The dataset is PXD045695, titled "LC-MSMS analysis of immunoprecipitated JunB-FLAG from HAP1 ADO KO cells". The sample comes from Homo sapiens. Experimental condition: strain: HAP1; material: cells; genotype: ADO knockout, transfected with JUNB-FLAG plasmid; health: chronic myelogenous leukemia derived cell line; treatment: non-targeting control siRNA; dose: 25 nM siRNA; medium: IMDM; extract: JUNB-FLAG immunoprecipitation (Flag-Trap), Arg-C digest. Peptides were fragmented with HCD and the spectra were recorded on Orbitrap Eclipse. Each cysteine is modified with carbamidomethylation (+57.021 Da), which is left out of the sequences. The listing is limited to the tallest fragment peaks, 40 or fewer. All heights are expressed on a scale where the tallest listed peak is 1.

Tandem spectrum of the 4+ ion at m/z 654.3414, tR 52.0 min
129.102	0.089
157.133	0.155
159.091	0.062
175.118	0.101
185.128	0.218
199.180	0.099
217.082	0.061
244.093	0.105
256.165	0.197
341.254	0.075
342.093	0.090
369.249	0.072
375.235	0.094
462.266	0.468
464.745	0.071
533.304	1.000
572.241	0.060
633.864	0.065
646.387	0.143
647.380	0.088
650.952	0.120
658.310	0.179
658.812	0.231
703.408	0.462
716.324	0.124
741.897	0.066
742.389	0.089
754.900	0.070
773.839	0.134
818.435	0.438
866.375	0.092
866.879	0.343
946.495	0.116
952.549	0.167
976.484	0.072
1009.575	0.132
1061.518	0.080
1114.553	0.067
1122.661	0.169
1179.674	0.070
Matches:
- LAALQGRLEGLGSSEADQDGLASTVR - confident, 99%
Elemental formula: C108H184N34O41 | Theoretical neutral mass: 2613.3358 Da | Bond coverage: 18 of 25 | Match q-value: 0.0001 | From protein: Cytoskeleton-associated protein 4 (CKAP4, Q07065) | Position in protein: 448-473 | Organism: Homo sapiens | Precursor neutral mass: 2613.336 Da | Stretches of unproven order: L1-A2, Q5-E9, S14-E15, T24-V25
Explained peaks:
129.102	0.089 (n/a)
157.133	0.155 (a2)
159.091	0.062 (n/a)
175.118	0.101 (y1)
185.128	0.218 (b2)
199.180	0.099 (n/a)
217.082	0.061 (internal SE)
244.093	0.105 (internal DQ)
256.165	0.197 (b3)
341.254	0.075 (a4)
342.093	0.090 (n/a)
369.249	0.072 (b4)
375.235	0.094 (y3)
462.266	0.468 (y4)
464.745	0.071 (y9-H2O(2+))
533.304	1.000 (y5)
572.241	0.060 (n/a)
633.864	0.065 (b13(2+))
646.387	0.143 (y6)
647.380	0.088 (n/a)
650.952	0.120 (n/a)
658.310	0.179 (n/a)
658.812	0.231 (n/a)
703.408	0.462 (y7)
716.324	0.124 (n/a)
741.897	0.066 (b15(2+))
742.389	0.089 (n/a)
754.900	0.070 (n/a)
773.839	0.134 (n/a)
818.435	0.438 (y8)
866.375	0.092 (n/a)
866.879	0.343 (n/a)
946.495	0.116 (y9)
952.549	0.167 (b9)
976.484	0.072 (n/a)
1009.575	0.132 (b10)
1061.518	0.080 (y10)
1114.553	0.067 (y11-H2O)
1122.661	0.169 (b11)
1179.674	0.070 (b12)